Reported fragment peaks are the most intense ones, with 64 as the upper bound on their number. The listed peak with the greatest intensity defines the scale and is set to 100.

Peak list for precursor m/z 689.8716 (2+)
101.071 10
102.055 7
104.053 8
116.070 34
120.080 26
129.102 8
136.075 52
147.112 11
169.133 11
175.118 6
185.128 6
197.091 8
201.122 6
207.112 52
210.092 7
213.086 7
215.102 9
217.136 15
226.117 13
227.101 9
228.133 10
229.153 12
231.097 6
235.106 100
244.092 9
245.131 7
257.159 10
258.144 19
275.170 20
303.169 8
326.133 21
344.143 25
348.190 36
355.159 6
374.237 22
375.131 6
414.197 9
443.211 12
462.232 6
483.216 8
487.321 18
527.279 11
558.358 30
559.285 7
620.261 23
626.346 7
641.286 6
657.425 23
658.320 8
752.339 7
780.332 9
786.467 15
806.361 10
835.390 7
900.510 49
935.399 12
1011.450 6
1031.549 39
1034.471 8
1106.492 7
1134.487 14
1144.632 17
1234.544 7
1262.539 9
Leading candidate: YALMNEVALVQK [secure, 99%]
Mods: none
Monoisotopic mass: 1377.7326 Da
Mass error: -2.9 ppm
Bond coverage: 10 of 11
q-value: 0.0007
Protein match: Rootletin-like isoform X1 (LOC116290534, A0A6P8HCS5)
Annotated peaks: immonium Q 101.071, immonium E 102.055, immonium M 104.053, y1-H2O 129.102, immonium Y 136.075, y1 147.112, int(AL) 185.128, a2 207.112, int(LM-CO) 217.136, int(VQ) 228.133, b2 235.106, int(NE) 244.092, int(LM) 245.131, y2-H2O 257.159, y2-NH3 258.144, y2 275.170, b3 348.190, y3 374.237, int(MNE) 375.131, int(NEVA) 414.197, y4 487.321, y5 558.358, y6 657.425, y7 786.467, y8 900.510, y9 1031.549, y10 1144.632

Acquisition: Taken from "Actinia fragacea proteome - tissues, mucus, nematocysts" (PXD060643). The sample was sourced from Actinia fragacea. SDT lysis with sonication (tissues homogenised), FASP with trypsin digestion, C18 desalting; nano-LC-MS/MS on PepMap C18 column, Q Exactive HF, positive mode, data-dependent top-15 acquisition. Digest: trypsin. Run on Q Exactive HF, fragmented with HCD.